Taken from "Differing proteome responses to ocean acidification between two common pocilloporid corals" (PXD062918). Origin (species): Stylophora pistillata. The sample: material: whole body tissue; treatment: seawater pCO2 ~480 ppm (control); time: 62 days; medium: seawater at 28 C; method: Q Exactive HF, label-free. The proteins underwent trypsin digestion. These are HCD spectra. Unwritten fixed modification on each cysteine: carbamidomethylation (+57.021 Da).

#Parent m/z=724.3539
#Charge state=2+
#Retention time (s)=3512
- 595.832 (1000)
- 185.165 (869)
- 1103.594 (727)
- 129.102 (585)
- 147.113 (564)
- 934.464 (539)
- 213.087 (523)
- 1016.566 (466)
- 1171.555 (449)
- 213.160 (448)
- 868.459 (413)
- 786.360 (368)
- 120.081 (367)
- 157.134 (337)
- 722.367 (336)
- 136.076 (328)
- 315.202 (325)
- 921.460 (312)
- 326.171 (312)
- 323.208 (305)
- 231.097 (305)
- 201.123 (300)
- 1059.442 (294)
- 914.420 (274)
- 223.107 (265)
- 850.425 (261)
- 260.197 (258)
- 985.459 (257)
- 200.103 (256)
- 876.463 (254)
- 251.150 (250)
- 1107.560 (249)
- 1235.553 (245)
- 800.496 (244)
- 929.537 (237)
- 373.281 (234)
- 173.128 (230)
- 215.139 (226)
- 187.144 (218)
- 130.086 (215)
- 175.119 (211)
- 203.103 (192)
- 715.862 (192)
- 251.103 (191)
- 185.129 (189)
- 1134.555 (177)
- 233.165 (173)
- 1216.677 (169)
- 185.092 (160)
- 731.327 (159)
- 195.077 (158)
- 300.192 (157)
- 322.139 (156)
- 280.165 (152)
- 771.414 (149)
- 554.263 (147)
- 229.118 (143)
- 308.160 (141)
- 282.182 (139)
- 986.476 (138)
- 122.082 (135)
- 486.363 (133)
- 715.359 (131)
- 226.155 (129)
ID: IVSYAQGFM[+15.9949]LM[+15.9949]R, probability 0.90
Mods: oxidation on M9 and oxidation on M11 | Molecular formula: C64H102N16O18S2 | Calculated mass: 1446.6999 Da | Mass error: -4.6 ppm | Share of listed intensity explained: 28% | Bonds covered: 6 of 11 | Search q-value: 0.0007 | Measured neutral mass: 1446.693 Da | Stretches of unproven order: I1-V2, G7-M11
Annotation:
185.17: a2+
1171.56: y10-CH4SO+
213.16: b2+
786.36: y6+
120.08: imm(F)
722.37: y6-CH4SO+
136.08: imm(Y)
921.46: y8-CH4SO+
914.42: y7+
850.43: y7-CH4SO+
985.46: y8+
1235.55: y10+
175.12: y1+
300.19: b3+
322.14: internal SYA
282.18: b3-H2O+
Probable second peptide in the scan: ETLSSEDQALLLK (2+, m/z 723.89): y1+ 147.11, b2+ 231.10, y2+ 260.20, y3+ 373.28, y4+ 486.36, y9+ 1016.57, y10+ 1103.59, y11+ 1216.68